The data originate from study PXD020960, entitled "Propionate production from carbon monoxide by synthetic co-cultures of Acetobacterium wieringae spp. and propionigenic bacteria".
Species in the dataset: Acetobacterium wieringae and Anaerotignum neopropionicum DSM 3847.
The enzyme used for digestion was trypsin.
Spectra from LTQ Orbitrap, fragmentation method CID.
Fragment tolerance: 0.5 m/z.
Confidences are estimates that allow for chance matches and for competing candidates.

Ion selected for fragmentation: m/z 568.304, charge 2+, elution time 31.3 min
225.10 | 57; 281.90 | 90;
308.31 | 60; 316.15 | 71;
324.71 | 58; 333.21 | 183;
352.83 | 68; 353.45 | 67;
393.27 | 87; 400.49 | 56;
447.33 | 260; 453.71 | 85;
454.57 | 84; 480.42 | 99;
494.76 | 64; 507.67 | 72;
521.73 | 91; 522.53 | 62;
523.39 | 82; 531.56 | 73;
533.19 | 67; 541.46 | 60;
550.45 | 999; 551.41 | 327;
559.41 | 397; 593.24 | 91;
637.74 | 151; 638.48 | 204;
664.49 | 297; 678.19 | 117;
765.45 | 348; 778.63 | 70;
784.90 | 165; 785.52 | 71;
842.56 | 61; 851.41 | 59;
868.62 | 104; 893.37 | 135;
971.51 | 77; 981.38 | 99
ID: ELGATALFGEK
Posterior probability: 99%
Next best: none
PTMs: none
Formula: C51H82N12O17
Intensity explained: 41%
Organism: Acetobacterium wieringae
Order not shown by the fragments: E1-L2, G3-A4, G9-K11
Interpreted peaks:
559.41 precursor-H2O++
765.45 y(7)
664.49 y(6)
447.33 y(9)++
638.48 b(7)-H2O
333.21 y(3)
893.37 y(9)
480.42 y(4)
593.24 y(5)
971.51 b(10)-H2O
785.52 b(8)-H2O
316.15 y(3)-NH3
842.56 b(9)-H2O
225.10 b(2)-H2O